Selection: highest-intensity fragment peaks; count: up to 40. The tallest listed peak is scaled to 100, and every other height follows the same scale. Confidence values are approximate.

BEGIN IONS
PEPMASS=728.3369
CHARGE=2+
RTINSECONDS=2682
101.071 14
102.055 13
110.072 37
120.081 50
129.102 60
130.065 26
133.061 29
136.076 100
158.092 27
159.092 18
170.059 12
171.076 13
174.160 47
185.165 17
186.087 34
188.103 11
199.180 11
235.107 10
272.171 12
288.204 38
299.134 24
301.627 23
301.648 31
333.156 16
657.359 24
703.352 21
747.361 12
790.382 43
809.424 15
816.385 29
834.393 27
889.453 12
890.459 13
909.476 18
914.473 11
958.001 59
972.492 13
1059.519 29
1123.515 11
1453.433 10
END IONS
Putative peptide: NAFSM(+15.99)VSGWGDLR, 0.99
Modified residues: oxidation on M5 | Elemental formula: C63H94N18O20S | Calculated monoisotopic mass: 1454.6612 Da | Mass error: -1.4 ppm | Backbone bonds with an ion: 6 of 12 | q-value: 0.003 | Source protein: Coagulation factor IX (f9.L, A0A1L8F826) | Location: 350-362 | Measured neutral mass: 1454.659 Da | Residues whose order the peaks leave open: N1-A2, S4-M5, G8-D11, L12-R13
Peak identities: imm(F) = 120.08, y7 = 790.38, y2 = 288.20, b2 = 186.09, y10-CH4SO = 1059.52, a2 = 158.09, y6 = 703.35, imm(W) = 159.09, b3 = 333.16, y8 iso1 = 890.46, y9-CH4SO = 972.49, y8 = 889.45, y10 = 1123.52

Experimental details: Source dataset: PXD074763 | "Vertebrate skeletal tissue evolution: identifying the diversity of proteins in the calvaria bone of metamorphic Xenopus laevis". Species sampled: Xenopus laevis. Sample conditions: material: calvaria bone (frontoparietal); time: stage NF60 (metamorphic tadpole). Proteolysis: trypsin. Instrument: Q Exactive HF-X, HCD.